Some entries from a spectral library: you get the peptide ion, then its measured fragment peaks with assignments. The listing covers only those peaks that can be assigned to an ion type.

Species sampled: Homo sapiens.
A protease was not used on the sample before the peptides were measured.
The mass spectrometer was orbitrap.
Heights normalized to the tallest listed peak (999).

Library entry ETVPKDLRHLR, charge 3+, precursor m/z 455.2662
102.054,16 (a1)
175.119,48 (y1)
203.103,20 (a2)
213.087,61 (b2-H2O)
226.156,35 (internal PK)
231.098,26 (b2)
341.183,88 (internal PKD)
425.262,25 (y3)
652.328,50 (b6-H2O)
670.337,17 (b6)
677.419,32 (y5-NH3)
694.448,667 (y5)
809.475,42 (y6)
937.571,70 (y7)
1017.598,79 (y8-NH3)
1034.623,999 (y8)
1133.691,165 (y9)
1234.737,64 (y10)
1363.775,12 (prec)
Reliability: 0.99

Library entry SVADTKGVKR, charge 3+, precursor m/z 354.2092
74.060,39 (T immonium)
84.082,38 (K-NH3 immonium)
159.077,24 (internal AD-CO)
159.113,999 (a2)
175.119,117 (y1)
187.071,46 (internal AD)
187.108,143 (b2)
230.151,67 (a3)
294.204,70 (y5^2)
303.214,30 (y2)
402.286,17 (y3)
442.276,17 (y4-NH3)
459.304,487 (y4)
487.293,39 (y9^2)
570.368,31 (y5-NH3)
587.398,109 (y5)
670.433,28 (y6-H2O)
688.445,715 (y6)
785.463,40 (y7-H2O)
803.476,193 (y7)
856.500,158 (y8-H2O)
874.511,972 (y8)
Reliability: 0.99

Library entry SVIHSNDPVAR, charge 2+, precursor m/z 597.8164
86.097,173 (L/I immonium)
110.072,343 (H immonium)
159.113,146 (a2)
175.119,109 (y1)
187.108,188 (b2)
223.155,32 (internal IH-CO)
225.099,48 (internal HS)
246.156,18 (y2)
251.150,103 (internal IH)
300.192,12 (b3)
409.256,64 (a4)
425.251,16 (y4-NH3)
437.253,82 (b4)
442.278,752 (y4)
454.166,114 (internal HSND)
557.303,27 (y5)
671.348,98 (y6)
735.339,26 (b7-H2O)
740.369,12 (y7-H2O)
753.352,134 (b7)
758.381,635 (y7)
895.442,999 (y8)
990.506,97 (y9-H2O)
1008.531,286 (y9)
1194.623,441 (prec)
Reliability: 0.99

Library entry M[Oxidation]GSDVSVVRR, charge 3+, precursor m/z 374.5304
112.088,79 (R-NH3 immonium)
141.066,25 (b2-CH4SO)
159.113,48 (internal VS-CO)
175.120,356 (y1)
177.070,32 (a2)
187.108,70 (internal VS)
205.064,31 (b2)
215.648,81 (y3^2)
265.182,87 (y4^2)
314.193,23 (y2-NH3)
343.124,27 (b4-CH4SO)
407.236,20 (y7-NH3^2)
413.262,101 (y3-NH3)
478.772,52 (y9-H2O^2)
512.330,26 (y4-NH3)
599.365,124 (y5-NH3)
616.386,890 (y5)
715.457,999 (y6)
830.484,388 (y7)
899.504,118 (y8-H2O)
917.516,307 (y8)
974.540,657 (y9)
Reliability: 0.99

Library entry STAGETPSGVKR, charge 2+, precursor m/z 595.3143
102.056,17 (E immonium)
112.087,11 (R-NH3 immonium)
129.066,47 (internal AG)
161.092,115 (a2)
171.077,211 (b2-H2O)
173.091,12 (internal TA)
175.119,130 (y1)
187.072,52 (internal GE)
189.087,152 (b2)
242.114,180 (b3-H2O)
258.107,59 (internal AGE)
260.125,11 (b3)
288.120,15 (internal GET)
299.138,21 (b4-H2O)
303.214,23 (y2)
317.145,55 (b4)
322.198,92 (y6^2)
359.155,63 (internal TAGE)
428.176,25 (b5-H2O)
446.188,47 (b5)
456.749,16 (y9-H2O^2)
529.221,23 (b6-H2O)
586.308,109 (prec-H2O^2)
586.797,56 (prec-NH3^2)
626.359,24 (y6-NH3)
643.389,875 (y6)
744.437,522 (y7)
873.485,102 (y8)
912.485,39 (y9-H2O)
930.502,655 (y9)
983.523,101 (y10-H2O)
984.512,18 (y10-NH3)
1001.539,729 (y10)
1102.589,86 (y11)
1189.623,999 (prec)
Reliability: 0.99